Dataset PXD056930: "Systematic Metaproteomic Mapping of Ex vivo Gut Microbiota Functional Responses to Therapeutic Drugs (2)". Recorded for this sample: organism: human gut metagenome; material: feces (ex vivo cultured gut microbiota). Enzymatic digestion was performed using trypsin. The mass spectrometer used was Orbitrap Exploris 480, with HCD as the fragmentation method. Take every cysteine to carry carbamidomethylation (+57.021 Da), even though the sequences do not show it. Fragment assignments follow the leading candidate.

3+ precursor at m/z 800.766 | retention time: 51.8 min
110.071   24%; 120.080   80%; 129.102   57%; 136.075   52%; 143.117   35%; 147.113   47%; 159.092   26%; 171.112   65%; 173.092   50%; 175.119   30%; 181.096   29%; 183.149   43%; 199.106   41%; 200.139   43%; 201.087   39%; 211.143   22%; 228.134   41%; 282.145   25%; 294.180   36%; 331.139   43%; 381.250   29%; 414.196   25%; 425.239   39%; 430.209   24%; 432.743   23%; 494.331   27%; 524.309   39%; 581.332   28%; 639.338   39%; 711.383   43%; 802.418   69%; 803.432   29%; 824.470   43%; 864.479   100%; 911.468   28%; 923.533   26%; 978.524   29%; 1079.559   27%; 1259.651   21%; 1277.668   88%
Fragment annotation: {"120.080": "Imm-F", "129.102": "y1-H2O", "147.113": "y1", "173.092": "a2", "201.087": "b2", "294.180": "y2", "331.139": "internal ICG", "381.250": "internal PIGI", "414.196": "internal PTTN", "430.209": "internal CGIV", "432.743": "y8++", "494.331": "internal PIGII", "581.332": "b6", "639.338": "y12++", "864.479": "y8", "911.468": "b9", "978.524": "y9", "1079.559": "y10", "1259.651": "y12-H2O", "1277.668": "y12"}
Assignment: AEPIGIICGIVPTTNPTSTAIFK (probable, 90%)
Modifications: only the fixed ones
Molecular formula: C108H178N26O33S
Calculated mass: 2399.2770 Da
Explained intensity: 52%
Backbone bonds with an ion: 9 of 22
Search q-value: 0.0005
Specificity: one end was not made by the enzyme
Residues the ladder does not order: A1-E2, P3-I6, I7-G9, I10-V11, P12-T13, P16-I21